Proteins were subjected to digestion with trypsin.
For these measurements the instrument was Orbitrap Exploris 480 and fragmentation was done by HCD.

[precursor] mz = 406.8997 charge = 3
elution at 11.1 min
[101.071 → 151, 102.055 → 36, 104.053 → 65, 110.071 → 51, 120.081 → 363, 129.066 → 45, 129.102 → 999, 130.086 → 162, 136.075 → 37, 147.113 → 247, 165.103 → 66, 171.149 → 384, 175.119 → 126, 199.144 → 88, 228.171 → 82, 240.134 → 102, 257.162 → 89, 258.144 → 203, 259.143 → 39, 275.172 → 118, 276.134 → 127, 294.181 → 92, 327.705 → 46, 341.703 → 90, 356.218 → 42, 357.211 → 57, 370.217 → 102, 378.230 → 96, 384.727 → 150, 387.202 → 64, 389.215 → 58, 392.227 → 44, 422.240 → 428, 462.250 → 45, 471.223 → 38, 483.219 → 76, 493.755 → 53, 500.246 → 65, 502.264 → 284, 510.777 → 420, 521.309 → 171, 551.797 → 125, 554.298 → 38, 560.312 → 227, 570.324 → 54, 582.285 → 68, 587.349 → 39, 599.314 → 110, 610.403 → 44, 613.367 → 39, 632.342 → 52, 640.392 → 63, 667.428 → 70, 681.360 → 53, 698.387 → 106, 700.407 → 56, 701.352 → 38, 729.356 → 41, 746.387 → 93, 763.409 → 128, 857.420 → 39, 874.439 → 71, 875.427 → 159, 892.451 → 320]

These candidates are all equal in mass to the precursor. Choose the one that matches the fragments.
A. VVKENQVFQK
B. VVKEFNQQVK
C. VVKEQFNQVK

VVKENQVFQK (A). b and y ions matched: 11 for A, 6 for B and 6 for C.

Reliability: secure
Peak labels:
101.071  Imm-Q
102.055  Imm-E
120.081  Imm-F
129.102  y1-H2O+
130.086  y1-NH3+
147.113  y1+
171.149  a2+
199.144  b2+
228.171  internal VK
257.162  y2-H2O+
258.144  y2-NH3+
275.172  y2+
276.134  internal FQ
357.211  internal VKE
422.240  y3+
471.223  internal ENQV
500.246  internal KENQ
502.264  y8-NH3++
510.777  y8++
521.309  y4+
551.797  y9-NH3++
560.312  y9++
570.324  b5+
632.342  y5-NH3+
681.360  b6-NH3+
698.387  b6+
746.387  y6-NH3+
763.409  y6+
874.439  y7-H2O+
875.427  y7-NH3+
892.451  y7+